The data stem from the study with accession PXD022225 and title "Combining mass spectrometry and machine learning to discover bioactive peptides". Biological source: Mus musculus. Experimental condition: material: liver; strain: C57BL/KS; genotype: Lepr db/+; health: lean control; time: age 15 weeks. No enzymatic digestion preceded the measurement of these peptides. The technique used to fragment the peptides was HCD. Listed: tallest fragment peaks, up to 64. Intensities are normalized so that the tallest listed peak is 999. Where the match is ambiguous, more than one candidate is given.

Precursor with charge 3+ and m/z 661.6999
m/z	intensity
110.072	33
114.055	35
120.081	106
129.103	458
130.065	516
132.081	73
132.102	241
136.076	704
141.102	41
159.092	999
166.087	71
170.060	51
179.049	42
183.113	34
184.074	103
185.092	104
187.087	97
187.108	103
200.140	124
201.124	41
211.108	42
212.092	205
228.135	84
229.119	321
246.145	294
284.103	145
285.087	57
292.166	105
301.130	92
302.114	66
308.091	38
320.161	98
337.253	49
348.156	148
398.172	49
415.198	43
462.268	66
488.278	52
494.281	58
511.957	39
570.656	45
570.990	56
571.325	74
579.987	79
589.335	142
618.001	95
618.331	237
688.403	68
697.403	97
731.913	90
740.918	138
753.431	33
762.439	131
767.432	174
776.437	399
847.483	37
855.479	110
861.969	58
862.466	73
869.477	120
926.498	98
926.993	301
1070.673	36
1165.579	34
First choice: [Acetyl]-AAYKLVLIRHGESAWNL (confidence 0.99)
Precursor mass error: +2.1 ppm
Bonds covered: 11 of 16
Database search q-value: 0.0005
Protein match: Phosphoglycerate mutase 1 (Pgam1, Q9DBJ1)
Protein positions: 2-18
Species: Mus musculus
Neutral mass: 1982.078 Da
Ion assignments: 110.072 (Imm-H), 114.055 (b1), 132.102 (y1), 136.076 (Imm-Y), 159.092 (Imm-W), 185.092 (b2), 228.135 (y2-H2O), 229.119 (y2-NH3), 246.145 (y2), 292.166 (int(YK)), 301.130 (int(WN)), 320.161 (a3), 348.156 (b3), 415.198 (y3-NH3), 571.325 (b5-H2O), 589.335 (b5), 688.403 (b6), 697.403 (b12++), 731.913 (b13-H2O++), 740.918 (b13++), 767.432 (b14-H2O++), 776.437 (b14++), 869.477 (b15++), 926.498 (b16++), 1070.673 (b9), 1165.579 (y10-NH3)